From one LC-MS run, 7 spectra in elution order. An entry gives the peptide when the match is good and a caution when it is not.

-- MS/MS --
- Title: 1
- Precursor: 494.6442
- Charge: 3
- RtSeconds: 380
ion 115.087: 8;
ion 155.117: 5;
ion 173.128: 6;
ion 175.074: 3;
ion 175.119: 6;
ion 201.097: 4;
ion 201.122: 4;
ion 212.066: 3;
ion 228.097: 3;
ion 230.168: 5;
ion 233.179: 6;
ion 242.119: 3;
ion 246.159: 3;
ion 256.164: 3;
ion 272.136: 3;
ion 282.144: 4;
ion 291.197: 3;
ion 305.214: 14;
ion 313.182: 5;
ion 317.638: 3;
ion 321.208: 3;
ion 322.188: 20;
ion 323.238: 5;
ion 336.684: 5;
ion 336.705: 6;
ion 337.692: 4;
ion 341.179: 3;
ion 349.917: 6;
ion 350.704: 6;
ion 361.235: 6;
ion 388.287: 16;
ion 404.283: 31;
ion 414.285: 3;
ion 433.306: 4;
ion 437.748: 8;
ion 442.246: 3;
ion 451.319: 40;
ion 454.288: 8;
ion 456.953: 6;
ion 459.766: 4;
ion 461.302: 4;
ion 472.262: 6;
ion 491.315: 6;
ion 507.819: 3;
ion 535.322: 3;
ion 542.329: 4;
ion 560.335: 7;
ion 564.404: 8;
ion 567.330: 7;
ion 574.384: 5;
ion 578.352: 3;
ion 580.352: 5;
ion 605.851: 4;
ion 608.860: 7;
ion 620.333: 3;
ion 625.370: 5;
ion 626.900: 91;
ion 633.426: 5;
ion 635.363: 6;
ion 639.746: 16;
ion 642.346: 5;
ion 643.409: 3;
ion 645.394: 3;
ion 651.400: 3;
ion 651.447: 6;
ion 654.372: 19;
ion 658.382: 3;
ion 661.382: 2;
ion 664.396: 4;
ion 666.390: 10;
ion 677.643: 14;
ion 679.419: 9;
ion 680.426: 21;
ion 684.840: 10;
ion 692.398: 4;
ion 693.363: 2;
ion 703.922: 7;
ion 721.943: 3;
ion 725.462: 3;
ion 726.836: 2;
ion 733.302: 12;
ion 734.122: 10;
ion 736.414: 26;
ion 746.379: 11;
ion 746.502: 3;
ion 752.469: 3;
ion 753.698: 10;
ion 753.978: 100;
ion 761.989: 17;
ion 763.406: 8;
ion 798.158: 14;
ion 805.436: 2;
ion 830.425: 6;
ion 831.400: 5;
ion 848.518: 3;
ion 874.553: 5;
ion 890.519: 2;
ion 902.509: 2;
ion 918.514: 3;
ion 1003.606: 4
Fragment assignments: 451.319 -> y1, 404.283 -> b1, 736.414 -> b5, 305.214 -> cleaved tag, 564.404 -> y2, 560.335 -> b3-H2O, 491.315 -> b2, 633.426 -> y3, 433.306 -> y1-H2O, 918.514 -> b7, 578.352 -> b3, 746.502 -> y4, 661.382 -> b4-H2O
Ranked matches:
1) [TMTpro]-VSSTGLS[Dehydrated]LK[TMTpro] | 85%
Monoisotopic mass: 1480.9110 Da
Cleavages seen: 7 of 8
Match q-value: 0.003

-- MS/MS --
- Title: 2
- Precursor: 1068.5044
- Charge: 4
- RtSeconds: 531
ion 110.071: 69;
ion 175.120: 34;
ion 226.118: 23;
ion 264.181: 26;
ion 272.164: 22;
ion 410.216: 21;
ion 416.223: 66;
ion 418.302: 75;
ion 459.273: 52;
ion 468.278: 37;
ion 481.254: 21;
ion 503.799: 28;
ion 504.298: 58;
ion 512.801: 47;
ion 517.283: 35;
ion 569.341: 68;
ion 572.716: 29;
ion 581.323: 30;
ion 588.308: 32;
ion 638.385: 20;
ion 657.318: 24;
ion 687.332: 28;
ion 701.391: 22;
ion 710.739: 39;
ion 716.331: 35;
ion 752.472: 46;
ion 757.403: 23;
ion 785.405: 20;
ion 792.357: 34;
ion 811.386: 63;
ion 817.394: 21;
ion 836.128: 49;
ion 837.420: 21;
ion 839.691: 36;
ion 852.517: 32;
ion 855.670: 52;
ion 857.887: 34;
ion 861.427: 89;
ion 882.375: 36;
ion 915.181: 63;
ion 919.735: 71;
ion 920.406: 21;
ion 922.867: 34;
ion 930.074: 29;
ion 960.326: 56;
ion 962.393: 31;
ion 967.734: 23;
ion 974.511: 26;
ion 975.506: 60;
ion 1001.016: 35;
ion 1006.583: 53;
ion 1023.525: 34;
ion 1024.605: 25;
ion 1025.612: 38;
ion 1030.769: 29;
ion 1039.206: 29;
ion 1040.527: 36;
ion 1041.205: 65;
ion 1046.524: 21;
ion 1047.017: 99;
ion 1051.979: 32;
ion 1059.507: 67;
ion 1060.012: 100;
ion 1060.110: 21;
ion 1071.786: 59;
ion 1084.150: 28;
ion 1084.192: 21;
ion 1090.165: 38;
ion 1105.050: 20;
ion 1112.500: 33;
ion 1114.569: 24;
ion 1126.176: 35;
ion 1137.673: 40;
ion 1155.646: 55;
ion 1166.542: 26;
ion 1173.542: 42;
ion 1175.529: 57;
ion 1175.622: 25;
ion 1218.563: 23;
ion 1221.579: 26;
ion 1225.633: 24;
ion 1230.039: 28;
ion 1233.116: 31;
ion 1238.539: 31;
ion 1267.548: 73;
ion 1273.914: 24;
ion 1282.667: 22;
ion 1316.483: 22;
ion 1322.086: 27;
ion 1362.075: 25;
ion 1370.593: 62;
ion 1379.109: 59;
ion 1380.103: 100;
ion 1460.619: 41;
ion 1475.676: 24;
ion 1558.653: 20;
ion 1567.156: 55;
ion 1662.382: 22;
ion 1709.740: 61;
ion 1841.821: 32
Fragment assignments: 861.427 -> y8, 418.302 -> b1, 919.735 -> y25³⁺, 110.071 -> imm. H, 416.223 -> y4, 1370.593 -> y25-NH3²⁺, 1379.109 -> y25²⁺, 1006.583 -> b7-H2O, 1137.673 -> b8, 1025.612 -> b7 iso1, 517.283 -> y5, 175.120 -> y1, 857.887 -> y16²⁺, 792.357 -> y15-NH3²⁺, 1023.525 -> b16²⁺, 1112.500 -> y20²⁺, 588.308 -> y6, 852.517 -> b5, 1322.086 -> y24-NH3²⁺, 974.511 -> y9, 1024.605 -> b7, 701.391 -> y7, 1105.050 -> b17²⁺, 638.385 -> b3
Ranked matches:
1) [TMTpro]-LYGITTALSQC[Carbamidomethyl]PQGHNYC[Carbamidomethyl]SVNNGGC[Carbamidomethyl]THLC[Carbamidomethyl]LATPGSR at M+2 | 80%
2) [TMTpro]-LYGITTALSQC[Carbamidomethyl]PQGHNYC[Carbamidomethyl]SVNN[Deamidated]GGC[Carbamidomethyl]THLC[Carbamidomethyl]LATPGSR at M+1 | 5%

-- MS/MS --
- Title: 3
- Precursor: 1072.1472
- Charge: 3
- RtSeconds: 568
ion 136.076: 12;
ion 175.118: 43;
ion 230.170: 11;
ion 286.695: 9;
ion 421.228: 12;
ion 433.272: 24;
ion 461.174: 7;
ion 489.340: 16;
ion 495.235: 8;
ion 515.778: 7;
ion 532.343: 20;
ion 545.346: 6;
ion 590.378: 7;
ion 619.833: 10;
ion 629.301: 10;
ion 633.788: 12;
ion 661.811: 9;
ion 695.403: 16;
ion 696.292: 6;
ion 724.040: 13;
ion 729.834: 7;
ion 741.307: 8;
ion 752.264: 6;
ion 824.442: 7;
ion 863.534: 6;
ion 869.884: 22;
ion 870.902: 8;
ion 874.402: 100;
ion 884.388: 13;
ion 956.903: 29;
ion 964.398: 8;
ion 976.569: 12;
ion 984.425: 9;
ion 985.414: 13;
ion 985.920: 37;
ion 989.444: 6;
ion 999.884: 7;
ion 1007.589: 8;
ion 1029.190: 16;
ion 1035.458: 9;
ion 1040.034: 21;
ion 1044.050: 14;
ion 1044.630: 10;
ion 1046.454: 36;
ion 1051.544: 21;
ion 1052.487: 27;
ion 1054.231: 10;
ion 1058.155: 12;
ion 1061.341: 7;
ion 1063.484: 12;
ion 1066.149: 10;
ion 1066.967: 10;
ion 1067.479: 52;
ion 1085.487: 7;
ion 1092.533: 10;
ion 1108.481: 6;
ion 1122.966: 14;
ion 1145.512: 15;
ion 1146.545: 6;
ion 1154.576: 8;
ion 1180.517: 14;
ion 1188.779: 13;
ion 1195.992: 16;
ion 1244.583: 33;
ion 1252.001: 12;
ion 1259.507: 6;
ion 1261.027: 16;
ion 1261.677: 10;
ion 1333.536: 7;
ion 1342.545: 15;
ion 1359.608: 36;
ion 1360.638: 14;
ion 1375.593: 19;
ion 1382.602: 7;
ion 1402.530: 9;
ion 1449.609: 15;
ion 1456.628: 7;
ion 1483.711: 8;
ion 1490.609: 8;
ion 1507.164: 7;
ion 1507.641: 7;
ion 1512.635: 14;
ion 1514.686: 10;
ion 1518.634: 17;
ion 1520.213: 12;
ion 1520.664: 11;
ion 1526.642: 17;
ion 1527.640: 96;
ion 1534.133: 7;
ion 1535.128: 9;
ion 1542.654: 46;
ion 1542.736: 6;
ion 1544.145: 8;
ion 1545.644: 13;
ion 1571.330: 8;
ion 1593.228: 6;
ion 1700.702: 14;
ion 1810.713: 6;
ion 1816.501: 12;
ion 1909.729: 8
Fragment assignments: 874.402 -> y7, 175.118 -> y1, 1046.454 -> y9, 1359.608 -> y12, 1244.583 -> y11, 956.903 -> y17²⁺, 433.272 -> b1, 869.884 -> y15²⁺, 532.343 -> b2, 1195.992 -> y21²⁺, 695.403 -> b3, 1145.512 -> y10, 1122.966 -> y20-NH3²⁺, 985.414 -> y18²⁺, 1252.001 -> y22-NH3²⁺, 136.076 -> imm. Y, 1066.149 -> prec-H2O³⁺, 1066.967 -> y19²⁺, 629.301 -> y4, 1333.536 -> y23-NH3²⁺, 1456.628 -> y13-H2O, 824.442 -> b4, 989.444 -> y8
Ranked matches:
1) [TMTpro]-QVYEEEYGSSLEDDVVGDTSGYYQR, carrying a sodium ion in place of a proton (+21.982 Da) at an undetermined site | 90%

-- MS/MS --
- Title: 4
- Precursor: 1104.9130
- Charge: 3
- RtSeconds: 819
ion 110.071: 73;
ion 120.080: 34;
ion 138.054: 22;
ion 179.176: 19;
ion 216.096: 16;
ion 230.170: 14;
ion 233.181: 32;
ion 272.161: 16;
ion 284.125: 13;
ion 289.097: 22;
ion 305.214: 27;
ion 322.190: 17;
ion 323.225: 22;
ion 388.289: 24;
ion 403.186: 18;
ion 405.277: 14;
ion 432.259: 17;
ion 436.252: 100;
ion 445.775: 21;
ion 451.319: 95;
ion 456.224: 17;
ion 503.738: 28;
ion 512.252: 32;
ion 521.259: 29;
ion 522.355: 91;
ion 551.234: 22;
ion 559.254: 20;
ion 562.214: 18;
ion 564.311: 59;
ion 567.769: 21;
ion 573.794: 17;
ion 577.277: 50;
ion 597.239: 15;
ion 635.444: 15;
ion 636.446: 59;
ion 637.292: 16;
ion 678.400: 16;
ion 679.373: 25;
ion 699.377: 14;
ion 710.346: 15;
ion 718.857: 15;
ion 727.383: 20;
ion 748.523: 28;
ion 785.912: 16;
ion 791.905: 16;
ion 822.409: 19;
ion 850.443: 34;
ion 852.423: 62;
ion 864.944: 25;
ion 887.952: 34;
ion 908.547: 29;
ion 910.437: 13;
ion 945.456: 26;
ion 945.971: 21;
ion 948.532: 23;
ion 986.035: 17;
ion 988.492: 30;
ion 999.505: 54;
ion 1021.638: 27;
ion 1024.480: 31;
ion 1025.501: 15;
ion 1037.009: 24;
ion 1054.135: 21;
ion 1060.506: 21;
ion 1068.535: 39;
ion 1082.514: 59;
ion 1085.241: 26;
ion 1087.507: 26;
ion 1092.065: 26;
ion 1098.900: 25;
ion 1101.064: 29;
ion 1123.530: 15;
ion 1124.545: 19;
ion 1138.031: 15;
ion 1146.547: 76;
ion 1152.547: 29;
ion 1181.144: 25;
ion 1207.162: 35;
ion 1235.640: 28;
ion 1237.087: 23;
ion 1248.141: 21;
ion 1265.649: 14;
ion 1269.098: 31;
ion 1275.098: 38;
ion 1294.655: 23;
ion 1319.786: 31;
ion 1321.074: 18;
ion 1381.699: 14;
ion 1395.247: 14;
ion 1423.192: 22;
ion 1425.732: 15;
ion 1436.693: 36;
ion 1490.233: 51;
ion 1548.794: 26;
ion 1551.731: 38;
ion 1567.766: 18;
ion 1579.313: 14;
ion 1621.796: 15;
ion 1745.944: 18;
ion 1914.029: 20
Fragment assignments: 436.252 -> b1, 451.319 -> y1, 522.355 -> y2, 110.071 -> imm. H, 852.423 -> b12²⁺, 636.446 -> y3 iso1, 564.311 -> b2, 1436.693 -> b10-NH3, 887.952 -> b13²⁺, 1024.480 -> b6, 908.547 -> y5, 1152.547 -> b7, 748.523 -> y4, 305.214 -> cleaved tag, 1021.638 -> y6, 1548.794 -> b11-H2O, 945.456 -> b14²⁺, 1098.900 -> prec-NH3³⁺, 864.944 -> y12-NH3²⁺, 1124.545 -> a7, 1745.944 -> y12, 562.214 -> internal C[Carbamidomethyl]QLC[Carbamidomethyl], 635.444 -> y3, 1265.649 -> b8, 910.437 -> b5
Ranked matches:
1) [TMTpro]-MQMNTNQLTSIHADLC[Carbamidomethyl]QLC[Carbamidomethyl]LLAK[TMTpro] at M+1 | 99%
Monoisotopic mass: 3310.7155 Da
Cleavages seen: 16 of 22
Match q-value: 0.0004

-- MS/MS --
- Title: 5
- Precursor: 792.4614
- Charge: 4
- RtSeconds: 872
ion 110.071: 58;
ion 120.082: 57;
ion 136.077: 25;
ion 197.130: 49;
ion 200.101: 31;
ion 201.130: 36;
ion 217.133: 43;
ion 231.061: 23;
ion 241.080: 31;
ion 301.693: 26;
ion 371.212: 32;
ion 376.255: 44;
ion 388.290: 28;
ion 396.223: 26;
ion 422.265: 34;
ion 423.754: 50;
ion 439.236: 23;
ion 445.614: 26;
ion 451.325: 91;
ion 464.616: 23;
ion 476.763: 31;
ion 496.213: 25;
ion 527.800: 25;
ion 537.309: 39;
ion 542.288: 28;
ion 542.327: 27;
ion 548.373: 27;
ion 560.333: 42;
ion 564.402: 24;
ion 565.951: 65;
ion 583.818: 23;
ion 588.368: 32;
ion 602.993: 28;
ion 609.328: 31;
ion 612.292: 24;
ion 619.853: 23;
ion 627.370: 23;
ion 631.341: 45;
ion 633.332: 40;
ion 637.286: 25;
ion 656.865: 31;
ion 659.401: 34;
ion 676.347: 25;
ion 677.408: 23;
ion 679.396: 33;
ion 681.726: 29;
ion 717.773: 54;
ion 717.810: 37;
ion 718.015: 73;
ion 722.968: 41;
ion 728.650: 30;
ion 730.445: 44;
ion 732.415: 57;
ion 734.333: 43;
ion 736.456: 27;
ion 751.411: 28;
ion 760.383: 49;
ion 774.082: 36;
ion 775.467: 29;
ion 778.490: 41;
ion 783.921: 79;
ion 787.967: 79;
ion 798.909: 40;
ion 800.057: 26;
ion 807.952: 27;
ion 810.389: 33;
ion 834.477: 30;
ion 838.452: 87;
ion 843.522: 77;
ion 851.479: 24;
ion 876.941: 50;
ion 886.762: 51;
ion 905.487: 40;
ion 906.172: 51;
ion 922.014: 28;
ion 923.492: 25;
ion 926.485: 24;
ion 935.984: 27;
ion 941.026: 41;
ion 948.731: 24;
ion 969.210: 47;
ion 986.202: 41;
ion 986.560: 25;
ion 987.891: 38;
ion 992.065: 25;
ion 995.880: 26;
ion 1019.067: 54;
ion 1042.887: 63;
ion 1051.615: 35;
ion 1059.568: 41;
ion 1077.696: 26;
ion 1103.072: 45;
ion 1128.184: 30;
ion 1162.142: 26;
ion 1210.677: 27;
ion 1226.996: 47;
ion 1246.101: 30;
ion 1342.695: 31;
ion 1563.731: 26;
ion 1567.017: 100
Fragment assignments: 451.325 -> y1, 787.967 -> prec-NH3⁴⁺, 843.522 -> b6, 110.071 -> imm. H, 120.082 -> imm. F, 376.255 -> b1, 730.445 -> b5, 560.333 -> b3, 778.490 -> y4, 659.401 -> b4, 542.327 -> b3-H2O, 1077.696 -> y7, 1162.142 -> y19²⁺
Ranked matches:
1) [TMTpro]-APSVALPVAQVPTDPGHFSVLLDVK[TMTpro] at M+1 | 75%

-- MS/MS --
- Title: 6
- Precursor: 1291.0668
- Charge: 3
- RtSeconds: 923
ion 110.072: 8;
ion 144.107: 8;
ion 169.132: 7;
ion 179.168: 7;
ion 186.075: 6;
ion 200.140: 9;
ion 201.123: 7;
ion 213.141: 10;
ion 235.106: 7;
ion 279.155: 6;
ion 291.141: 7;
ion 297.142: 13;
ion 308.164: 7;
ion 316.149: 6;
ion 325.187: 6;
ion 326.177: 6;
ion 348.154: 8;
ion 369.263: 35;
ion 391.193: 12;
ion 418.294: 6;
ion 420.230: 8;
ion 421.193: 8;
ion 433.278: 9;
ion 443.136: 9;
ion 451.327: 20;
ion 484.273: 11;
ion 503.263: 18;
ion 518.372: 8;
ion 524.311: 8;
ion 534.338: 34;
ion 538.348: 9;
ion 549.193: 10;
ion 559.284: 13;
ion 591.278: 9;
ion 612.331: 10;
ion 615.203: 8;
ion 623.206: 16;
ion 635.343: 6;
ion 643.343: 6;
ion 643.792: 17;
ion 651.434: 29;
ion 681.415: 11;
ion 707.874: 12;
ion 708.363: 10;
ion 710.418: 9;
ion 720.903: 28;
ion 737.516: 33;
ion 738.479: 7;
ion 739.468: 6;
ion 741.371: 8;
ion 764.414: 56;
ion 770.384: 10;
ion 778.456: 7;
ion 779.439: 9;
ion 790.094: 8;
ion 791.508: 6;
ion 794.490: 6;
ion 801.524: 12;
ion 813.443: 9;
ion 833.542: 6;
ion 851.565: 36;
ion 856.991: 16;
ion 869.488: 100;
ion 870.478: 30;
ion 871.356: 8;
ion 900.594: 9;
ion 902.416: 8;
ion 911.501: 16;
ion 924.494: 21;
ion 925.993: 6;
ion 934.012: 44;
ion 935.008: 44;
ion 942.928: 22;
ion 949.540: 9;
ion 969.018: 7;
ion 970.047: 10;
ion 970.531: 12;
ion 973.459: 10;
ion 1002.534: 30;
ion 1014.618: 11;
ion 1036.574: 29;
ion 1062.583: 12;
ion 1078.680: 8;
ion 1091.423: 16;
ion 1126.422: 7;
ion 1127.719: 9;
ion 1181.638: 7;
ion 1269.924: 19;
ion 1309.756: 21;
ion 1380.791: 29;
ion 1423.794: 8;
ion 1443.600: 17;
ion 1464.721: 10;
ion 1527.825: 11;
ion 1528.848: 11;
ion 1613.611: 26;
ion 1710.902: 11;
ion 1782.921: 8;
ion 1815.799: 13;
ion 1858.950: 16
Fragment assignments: 869.488 -> b10²⁺, 764.414 -> b8²⁺, 934.012 -> b11²⁺, 851.565 -> y5, 369.263 -> b1²⁺, 737.516 -> b1, 1380.791 -> y10, 651.434 -> y3, 720.903 -> b7²⁺, 1309.756 -> b6, 451.327 -> y1, 1527.825 -> b8, 484.273 -> internal PVLSS, 612.331 -> internal PVLSSQ, 538.348 -> y2, 1423.794 -> b7-NH3, 1078.680 -> y7, 524.311 -> internal PLEAL, 738.479 -> y4, 833.542 -> y5-H2O
Ranked matches:
1) [TMTpro]-K[TMTpro]LTDENMSPLEALEPVLSSQNILSISK[TMTpro] at M+2 | 99%
Monoisotopic mass: 3868.1689 Da
Cleavages seen: 13 of 26
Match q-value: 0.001

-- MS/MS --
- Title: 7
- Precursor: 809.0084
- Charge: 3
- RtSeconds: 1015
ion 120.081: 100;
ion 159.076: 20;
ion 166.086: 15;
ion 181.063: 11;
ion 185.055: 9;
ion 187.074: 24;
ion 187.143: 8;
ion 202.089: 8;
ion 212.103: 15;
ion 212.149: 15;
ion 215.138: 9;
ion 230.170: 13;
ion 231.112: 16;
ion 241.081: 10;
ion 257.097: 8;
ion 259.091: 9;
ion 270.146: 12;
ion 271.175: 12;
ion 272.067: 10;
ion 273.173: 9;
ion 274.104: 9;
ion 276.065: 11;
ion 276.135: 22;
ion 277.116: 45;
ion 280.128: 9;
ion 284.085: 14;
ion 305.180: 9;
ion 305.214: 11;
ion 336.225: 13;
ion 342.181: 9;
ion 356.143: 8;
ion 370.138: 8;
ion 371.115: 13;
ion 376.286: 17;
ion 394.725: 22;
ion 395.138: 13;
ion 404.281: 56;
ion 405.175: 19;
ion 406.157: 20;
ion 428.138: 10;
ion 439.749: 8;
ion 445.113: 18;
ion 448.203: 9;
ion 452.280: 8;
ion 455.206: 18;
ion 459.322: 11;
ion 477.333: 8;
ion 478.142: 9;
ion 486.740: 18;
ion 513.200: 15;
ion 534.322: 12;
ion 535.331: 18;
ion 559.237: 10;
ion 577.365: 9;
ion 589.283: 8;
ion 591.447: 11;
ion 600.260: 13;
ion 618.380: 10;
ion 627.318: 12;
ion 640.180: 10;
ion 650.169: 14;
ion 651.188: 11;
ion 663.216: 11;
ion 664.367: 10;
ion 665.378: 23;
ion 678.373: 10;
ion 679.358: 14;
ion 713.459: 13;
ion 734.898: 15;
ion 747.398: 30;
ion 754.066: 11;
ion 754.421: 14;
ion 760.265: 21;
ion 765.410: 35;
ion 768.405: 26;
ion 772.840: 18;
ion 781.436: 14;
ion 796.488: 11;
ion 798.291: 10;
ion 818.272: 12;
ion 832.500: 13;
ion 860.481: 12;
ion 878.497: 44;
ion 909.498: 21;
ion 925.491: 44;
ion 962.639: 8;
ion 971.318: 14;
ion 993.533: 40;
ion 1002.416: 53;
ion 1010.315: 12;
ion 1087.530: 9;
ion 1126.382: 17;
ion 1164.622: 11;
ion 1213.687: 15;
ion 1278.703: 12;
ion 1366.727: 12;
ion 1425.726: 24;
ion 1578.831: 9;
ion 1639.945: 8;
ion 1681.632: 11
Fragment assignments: 120.081 -> imm. F, 404.281 -> b1, 277.116 -> y2-H2O, 878.497 -> b5, 993.533 -> b6, 765.410 -> b4, 747.398 -> b4-H2O, 406.157 -> y3-NH3, 405.175 -> y3-H2O, 535.331 -> b2, 376.286 -> a1, 166.086 -> y1, 860.481 -> b5-H2O, 305.214 -> cleaved tag, 664.367 -> b3
Ranked matches:
1) [TMTpro]-VMETLDNDGDGEC[Carbamidomethyl]DFQEF | 90%
Monoisotopic mass: 2424.0058 Da
Cleavages seen: 7 of 17
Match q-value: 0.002

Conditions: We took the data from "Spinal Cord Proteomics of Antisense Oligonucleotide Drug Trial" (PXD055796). The biological source of the sample is Homo sapiens. Recorded for this sample: run type: fraction series; material: spinal cord tissue; extract: high-pH reversed-phase peptide fraction; fraction: 23. Digestion: trypsin. The fragmentation method was HCD, and the measurements were made on Orbitrap Astral.